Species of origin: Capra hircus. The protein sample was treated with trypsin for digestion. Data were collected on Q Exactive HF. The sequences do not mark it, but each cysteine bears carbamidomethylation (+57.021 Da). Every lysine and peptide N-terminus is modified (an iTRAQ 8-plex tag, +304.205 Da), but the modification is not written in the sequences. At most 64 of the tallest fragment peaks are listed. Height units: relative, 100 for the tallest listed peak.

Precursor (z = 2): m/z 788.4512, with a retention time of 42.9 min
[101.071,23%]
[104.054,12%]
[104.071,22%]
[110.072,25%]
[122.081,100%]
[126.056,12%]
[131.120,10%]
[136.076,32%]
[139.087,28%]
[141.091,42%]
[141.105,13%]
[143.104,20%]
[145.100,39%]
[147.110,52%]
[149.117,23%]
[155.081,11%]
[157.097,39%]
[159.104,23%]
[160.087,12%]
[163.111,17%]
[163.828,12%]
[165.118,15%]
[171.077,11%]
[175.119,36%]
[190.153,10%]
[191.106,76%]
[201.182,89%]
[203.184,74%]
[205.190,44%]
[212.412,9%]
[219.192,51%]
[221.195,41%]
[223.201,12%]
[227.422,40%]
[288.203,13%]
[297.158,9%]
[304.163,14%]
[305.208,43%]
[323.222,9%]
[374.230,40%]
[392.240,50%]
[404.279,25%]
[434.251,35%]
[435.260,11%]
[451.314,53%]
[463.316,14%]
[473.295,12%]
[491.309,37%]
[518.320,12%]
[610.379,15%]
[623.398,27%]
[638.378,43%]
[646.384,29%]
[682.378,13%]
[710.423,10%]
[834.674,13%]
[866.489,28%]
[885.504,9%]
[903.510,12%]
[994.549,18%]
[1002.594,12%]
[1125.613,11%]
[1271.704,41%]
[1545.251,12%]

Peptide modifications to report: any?
No.

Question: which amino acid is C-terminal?
Residue: lysine (K).

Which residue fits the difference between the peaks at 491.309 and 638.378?
That is a gap of 147.069, so it matches phenylalanine (F) (residue mass 147.068).

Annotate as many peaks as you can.
451.314 -> y1 +K | 710.423 -> y3 +QM | 392.240 -> b1 +S | 491.309 -> b2 +V | 638.378 -> b3 +F | 866.489 -> b5 +LD | 994.549 -> b6 +Q | 1125.613 -> b7 +M | 473.295 -> b2-H2O | 463.316 -> a2 | 610.379 -> a3 | 101.071 -> imm Q | 104.054 -> imm M

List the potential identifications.
SVFLDQMK (prob. 95%)

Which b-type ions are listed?
b1, b2, b3, b5, b6 and b7.